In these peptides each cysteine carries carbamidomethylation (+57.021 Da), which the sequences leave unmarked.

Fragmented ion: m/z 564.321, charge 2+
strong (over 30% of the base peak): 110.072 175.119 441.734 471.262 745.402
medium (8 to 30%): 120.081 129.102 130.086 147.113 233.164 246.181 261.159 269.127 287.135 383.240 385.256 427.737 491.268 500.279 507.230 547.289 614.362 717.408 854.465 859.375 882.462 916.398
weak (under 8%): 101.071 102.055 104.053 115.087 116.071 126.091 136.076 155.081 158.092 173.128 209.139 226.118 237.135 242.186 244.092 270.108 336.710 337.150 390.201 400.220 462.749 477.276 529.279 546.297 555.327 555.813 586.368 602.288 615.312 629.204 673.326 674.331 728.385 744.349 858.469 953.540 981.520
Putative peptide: RGISSIMHVK
Estimated confidence: 90%
Mods: none | Chemical formula: C48H86N16O13S | Theoretical neutral mass: 1126.6281 Da | Matched intensity: 50% | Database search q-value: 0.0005 | Protein's organism: Mus musculus | Neutral mass: 1126.627 Da | Residues the ladder does not order: R1-I6
What each peak is: b7 745.402; Imm-H 110.072; b8^2+ 441.734; b8 882.462; y1-H2O 129.102; y2 246.181; b6 614.362; y1 147.113; b9^2+ 491.268; a7 717.408; a8 854.465; y3 383.240; y1-NH3 130.086; int. HV 237.135; prec-NH3^2+ 555.813; Imm-M 104.053; a9 953.540; a6 586.368; b9 981.520; int. HV-CO 209.139
Further peaks fit a co-eluting peptide: GGPGDEDDPLR/2 at m/z 564.25, with y1 175.119; y3 385.256; y4 500.279; y5 615.312; y6 744.349; y7 859.375; y8 916.398

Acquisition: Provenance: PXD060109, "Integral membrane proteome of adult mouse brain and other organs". The sample was obtained from Mus musculus. Sample details: genotype: wild type; material: kidney; extract: integral membrane fraction (carbonate-extracted); time: adult. The digesting enzyme was trypsin.